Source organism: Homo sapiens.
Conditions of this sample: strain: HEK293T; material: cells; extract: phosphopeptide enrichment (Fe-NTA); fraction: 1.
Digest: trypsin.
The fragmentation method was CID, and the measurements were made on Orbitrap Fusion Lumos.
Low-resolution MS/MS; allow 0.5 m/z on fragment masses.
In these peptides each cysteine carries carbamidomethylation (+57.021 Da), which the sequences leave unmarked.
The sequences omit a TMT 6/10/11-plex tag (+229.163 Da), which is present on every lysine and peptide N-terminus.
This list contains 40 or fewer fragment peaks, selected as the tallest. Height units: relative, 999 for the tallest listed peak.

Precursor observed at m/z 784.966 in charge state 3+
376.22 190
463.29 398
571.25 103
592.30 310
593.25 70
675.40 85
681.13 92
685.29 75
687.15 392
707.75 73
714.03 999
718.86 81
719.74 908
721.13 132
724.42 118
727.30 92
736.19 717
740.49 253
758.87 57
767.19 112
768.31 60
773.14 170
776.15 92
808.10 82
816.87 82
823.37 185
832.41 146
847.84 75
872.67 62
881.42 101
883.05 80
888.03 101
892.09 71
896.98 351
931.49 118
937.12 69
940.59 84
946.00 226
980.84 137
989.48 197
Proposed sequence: NQVNS[+79.9663]ES[+79.9663]DS[+79.9663]DSEESK (moderate, 70%) / NQVNS[+79.9663]ES[+79.9663]DSDS[+79.9663]EESK (very low, 10%) / NQVNS[+79.9663]ESDS[+79.9663]DS[+79.9663]EESK (very low, 10%) / NQVNSES[+79.9663]DS[+79.9663]DS[+79.9663]EESK (very low, 5%)
From protein: Transcriptional regulator ATRX (ATRX, P46100); Precursor neutral mass: 2351.876 Da
Identified fragments, assuming the first:
y1: 376.22
y2: 463.29
y3: 592.30
y9++: 687.15
b3: 571.25
b4: 685.29
b10++: 773.14
b11++: 816.87
b12++: 881.42
b13++: 946.00
b14++: 989.48
b10-H3PO4++: 724.42
b12-H3PO4++: 832.41
b13-H3PO4++: 896.98
y3 M+1: 593.25